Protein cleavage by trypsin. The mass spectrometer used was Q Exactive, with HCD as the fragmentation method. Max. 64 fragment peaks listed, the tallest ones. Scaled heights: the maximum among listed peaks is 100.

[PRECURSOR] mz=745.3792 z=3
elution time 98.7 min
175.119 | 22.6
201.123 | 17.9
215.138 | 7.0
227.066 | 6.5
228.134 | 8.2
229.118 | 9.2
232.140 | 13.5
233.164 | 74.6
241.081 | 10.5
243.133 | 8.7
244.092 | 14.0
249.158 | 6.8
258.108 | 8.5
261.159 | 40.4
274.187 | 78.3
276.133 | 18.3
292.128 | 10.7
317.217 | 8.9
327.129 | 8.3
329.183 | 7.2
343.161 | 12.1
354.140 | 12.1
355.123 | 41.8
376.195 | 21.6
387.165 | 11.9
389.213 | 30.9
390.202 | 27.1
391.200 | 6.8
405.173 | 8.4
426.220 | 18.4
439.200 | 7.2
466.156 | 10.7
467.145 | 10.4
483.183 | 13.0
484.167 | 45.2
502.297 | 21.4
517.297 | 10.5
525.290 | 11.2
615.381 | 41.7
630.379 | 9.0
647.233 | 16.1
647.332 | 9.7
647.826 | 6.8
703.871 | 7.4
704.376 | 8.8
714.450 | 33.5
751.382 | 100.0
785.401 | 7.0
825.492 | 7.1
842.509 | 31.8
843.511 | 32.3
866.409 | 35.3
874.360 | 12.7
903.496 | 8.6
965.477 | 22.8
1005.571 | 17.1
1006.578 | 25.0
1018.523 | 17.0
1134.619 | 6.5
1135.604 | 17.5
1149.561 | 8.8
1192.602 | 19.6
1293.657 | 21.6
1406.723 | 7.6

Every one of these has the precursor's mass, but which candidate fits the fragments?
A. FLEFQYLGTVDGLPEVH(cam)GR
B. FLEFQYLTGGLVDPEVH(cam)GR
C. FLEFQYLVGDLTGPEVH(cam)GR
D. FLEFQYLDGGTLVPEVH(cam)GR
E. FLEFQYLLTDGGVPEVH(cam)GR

Answer: B, FLEFQYLTGGLVDPEVH(cam)GR. Series b and y, matched ions: 14 for A, 16 for B, 13 for C, 13 for D and 13 for E.

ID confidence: fairly high, 90%
What each peak is:
175.119 y1
232.140 y2
426.220 y3
525.290 y4
751.382 y6
376.195 y6 2+
866.409 y7
965.477 y8
1192.602 y11
1293.657 y12
647.332 y12 2+
1406.723 y13
703.871 y13 2+
785.401 y14 2+
261.159 b2
390.202 b3
233.164 a2
228.134 internal GGL
329.183 internal LTGG
387.165 internal EFQ-H2O
405.173 internal EFQ
439.200 internal FQY
704.376 y13 2+ isotope